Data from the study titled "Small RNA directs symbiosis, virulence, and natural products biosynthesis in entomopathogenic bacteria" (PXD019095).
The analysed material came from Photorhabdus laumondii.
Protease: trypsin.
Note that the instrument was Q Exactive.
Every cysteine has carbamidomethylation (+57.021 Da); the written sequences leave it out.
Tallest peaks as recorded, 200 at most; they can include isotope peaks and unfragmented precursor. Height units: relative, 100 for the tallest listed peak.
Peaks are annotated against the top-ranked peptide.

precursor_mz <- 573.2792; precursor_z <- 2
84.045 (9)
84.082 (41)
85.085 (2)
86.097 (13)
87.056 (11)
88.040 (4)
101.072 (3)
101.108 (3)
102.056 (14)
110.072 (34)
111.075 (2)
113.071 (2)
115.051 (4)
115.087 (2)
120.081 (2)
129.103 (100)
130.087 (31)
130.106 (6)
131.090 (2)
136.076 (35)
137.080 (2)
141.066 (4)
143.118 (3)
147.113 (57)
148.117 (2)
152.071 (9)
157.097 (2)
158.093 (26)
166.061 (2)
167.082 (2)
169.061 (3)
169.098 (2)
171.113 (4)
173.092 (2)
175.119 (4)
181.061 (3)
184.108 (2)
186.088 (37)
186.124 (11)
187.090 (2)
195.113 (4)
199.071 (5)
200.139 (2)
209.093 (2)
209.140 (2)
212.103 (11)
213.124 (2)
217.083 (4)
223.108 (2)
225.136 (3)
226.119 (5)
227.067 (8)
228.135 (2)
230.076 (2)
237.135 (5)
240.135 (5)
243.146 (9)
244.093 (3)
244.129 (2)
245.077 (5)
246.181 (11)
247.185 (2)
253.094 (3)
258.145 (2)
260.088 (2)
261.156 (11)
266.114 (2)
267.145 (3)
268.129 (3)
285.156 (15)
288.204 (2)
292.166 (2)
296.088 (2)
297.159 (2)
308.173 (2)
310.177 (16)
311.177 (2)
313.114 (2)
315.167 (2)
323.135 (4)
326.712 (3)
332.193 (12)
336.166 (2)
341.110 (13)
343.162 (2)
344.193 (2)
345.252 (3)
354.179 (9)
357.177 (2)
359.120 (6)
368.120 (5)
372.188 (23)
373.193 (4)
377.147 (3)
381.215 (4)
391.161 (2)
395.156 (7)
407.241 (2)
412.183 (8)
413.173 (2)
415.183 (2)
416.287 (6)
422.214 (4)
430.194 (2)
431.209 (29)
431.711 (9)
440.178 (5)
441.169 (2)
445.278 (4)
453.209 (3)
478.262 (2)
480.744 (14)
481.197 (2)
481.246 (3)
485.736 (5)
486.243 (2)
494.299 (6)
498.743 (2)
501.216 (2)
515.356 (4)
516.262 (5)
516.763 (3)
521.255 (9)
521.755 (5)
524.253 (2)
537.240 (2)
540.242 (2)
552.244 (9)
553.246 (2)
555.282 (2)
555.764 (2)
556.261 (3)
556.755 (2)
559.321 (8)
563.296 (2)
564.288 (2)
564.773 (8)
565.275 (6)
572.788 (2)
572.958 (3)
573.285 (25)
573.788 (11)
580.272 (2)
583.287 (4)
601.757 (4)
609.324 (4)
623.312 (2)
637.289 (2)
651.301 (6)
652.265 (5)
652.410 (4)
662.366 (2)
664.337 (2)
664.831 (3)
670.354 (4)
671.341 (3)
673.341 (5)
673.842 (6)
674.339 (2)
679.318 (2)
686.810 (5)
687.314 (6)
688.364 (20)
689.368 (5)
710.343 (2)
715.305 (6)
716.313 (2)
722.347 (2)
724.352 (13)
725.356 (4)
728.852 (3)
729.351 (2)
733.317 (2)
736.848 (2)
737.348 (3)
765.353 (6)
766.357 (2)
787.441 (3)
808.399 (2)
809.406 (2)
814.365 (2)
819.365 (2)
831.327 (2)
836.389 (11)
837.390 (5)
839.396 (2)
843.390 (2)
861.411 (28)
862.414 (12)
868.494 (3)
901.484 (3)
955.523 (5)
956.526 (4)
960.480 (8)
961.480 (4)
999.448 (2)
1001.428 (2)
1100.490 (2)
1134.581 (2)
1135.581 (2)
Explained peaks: 84.082 (imm. K-NH3), 85.085 (imm. K-NH3 13C), 86.097 (imm. L/I), 87.056 (a1), 88.040 (imm. D), 101.108 (imm. K), 110.072 (imm. H), 111.075 (imm. H 13C), 129.103 (y1-H2O), 130.087 (y1-NH3), 130.106 (y1-H2O 13C), 131.090 (y1-NH3 13C), 136.076 (imm. Y), 137.080 (imm. Y 13C), 143.118 (internal-AV-CO), 147.113 (y1), 148.117 (y1 13C), 158.093 (a2), 169.061 (b2-NH3), 171.113 (internal-AV), 186.088 (b2), 187.090 (b2 13C), 209.140 (internal-VH-CO), 237.135 (internal-VH), 253.094 (internal-HD), 267.145 (b3-H2O), 268.129 (b3-NH3), 285.156 (b3), 292.166 (y2-H2O), 308.173 (internal-AVH), 310.177 (y2), 311.177 (y2 13C), 368.120 (internal-HDD), 381.215 (y3), 415.183 (internal-DDLA), 422.214 (b4), 431.209 (y7^2), 431.711 (y7^2 13C), 480.744 (y8^2), 481.197 (internal-HDDL), 481.246 (y8^2 13C), 494.299 (y4), 516.262 (y9^2), 516.763 (y9^2 13C), 537.240 (b5), 564.773 (parent-NH3^2), 565.275 (parent-NH3^2 13C), 573.285 (parent^2), 573.788 (parent^2 13C), 609.324 (y5), 652.265 (b6), 724.352 (y6), 725.356 (y6 13C), 737.348 (a7), 765.353 (b7), 766.357 (b7 13C), 808.399 (a8), 819.365 (b8-NH3), 836.389 (b8), 837.390 (b8 13C), 861.411 (y7), 862.414 (y7 13C), 960.480 (y8), 961.480 (y8 13C), 999.448 (b9)
Best match: NAVHDDLAYK (prob. 0.90)
Monoisotopic mass: 1144.5513 Da
Mass error: -6.5 ppm
Explained intensity: 57%
Source protein: Hemin-degrading factor (GPY51_01925, A0A6L9JJ53)
Protein positions: 215-224
Precursor neutral mass: 1144.544 Da
Cleavage: one end was not made by the enzyme
Residues the ladder does not order: none